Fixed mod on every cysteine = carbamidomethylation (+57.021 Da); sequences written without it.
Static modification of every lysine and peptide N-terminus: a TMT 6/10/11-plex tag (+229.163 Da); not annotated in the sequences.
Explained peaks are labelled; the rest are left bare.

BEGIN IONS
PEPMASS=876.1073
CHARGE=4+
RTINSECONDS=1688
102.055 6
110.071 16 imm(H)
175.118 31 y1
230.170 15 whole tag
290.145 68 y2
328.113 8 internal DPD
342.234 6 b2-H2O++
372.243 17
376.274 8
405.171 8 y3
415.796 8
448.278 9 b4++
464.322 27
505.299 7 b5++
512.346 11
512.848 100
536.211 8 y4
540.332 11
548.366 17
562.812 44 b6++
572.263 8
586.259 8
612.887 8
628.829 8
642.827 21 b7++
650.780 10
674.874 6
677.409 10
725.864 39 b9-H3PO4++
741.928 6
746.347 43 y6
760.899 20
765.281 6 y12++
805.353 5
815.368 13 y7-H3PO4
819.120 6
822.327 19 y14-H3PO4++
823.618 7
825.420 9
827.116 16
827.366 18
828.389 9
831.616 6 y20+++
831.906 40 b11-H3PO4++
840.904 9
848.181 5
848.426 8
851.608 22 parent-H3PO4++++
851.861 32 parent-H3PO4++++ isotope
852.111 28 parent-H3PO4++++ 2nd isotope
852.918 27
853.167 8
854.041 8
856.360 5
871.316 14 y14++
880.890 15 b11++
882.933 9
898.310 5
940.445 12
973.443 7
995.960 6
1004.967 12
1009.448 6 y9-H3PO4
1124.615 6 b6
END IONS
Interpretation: NKGHNDCPS(+79.97)PDPDDCFGHS(+79.97)PLMDDR - 99%
Modified residues: phosphorylation on S9 and phosphorylation on S19 | Molecular formula: C132[13C]8H213N39[15N]2O54P2S3 | Explained intensity: 52% | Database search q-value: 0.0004 | Source protein: Myocyte enhancer factor 2aa isoform X1 (mef2aa, A0AB32T6Z3) | Taxon: Danio rerio | Observed mass: 3500.400 Da | Order not fixed by the main ion series: N1-H4, P8-D11, P12-D13, D14-S19, P20-L21

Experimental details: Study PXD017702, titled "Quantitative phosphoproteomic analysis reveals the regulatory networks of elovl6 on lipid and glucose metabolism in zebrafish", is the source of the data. The sample analysed here came from Danio rerio. Conditions of this sample: material: liver; extract: IMAC phosphopeptide enrichment; tmt mix: wild type and elovl6 knockout livers. The sample was digested using trypsin. The measurements used Q Exactive Plus as the mass spectrometer and HCD for fragmentation.